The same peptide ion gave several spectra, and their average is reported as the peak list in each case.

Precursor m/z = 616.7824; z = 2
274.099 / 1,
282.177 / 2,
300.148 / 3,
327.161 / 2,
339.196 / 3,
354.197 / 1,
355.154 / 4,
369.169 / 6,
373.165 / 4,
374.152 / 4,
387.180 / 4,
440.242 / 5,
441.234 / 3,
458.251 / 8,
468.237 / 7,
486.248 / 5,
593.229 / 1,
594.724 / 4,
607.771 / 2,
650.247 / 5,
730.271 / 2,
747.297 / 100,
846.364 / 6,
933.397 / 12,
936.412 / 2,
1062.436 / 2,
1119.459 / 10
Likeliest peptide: IGESVPGC[Carbamidomethyl]EER - 0.99
Elemental formula: C49H81N15O20S | Matched intensity: 87% | Bonds covered: 7 of 10 | Residues the ladder does not order: C8-R11
Interpreted peaks:
ion	m/z
y4	593.229
y5	650.247
y6	747.297
y6(2+)	374.152
y7	846.364
y8	933.397
y9	1062.436
y10	1119.459
b3	300.148
b4	387.180
b5	486.248
y6-17	730.271
b4-18	369.169
b5-18	468.237
a5	458.251
p-18(2+)	607.771
int GES	274.099
int GESV	373.165

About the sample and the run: Origin (species): Zea mays. The fragmentation method was CID.